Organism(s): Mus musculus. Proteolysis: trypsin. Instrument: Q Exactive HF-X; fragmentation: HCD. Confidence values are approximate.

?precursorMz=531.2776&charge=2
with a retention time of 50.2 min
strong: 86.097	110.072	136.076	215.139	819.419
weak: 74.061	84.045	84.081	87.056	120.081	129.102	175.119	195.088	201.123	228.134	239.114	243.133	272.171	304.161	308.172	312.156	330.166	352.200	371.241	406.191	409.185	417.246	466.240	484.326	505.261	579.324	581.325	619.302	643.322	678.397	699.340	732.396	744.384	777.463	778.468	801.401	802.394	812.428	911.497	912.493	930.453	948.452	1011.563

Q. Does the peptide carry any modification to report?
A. No, none to report.

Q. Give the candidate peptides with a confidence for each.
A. LESLSDLER
Match probability: 99%
Close rivals: none in contention

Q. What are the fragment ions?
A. 175.119: y1+ | 304.161: y2+ | 417.246: y3+ | 619.302: y5+ | 819.419: y7+ | 948.452: y8+ | 243.133: b2+ | 330.166: b3+ | 801.401: y7-H2O+ | 802.394: y7-NH3+ | 930.453: y8-H2O+ | 312.156: b3-H2O+ | 215.139: a2+ | 201.123: internal-SL | 84.045: immonium E-H2O | 86.097: immonium L/I

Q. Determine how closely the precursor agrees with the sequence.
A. Calculated m/z: 531.2773; error: +0.6 ppm.

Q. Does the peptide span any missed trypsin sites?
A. No missed sites.

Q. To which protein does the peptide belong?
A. Lysine-specific demethylase 5B (Kdm5b, Q80Y84), residues 1122 to 1130.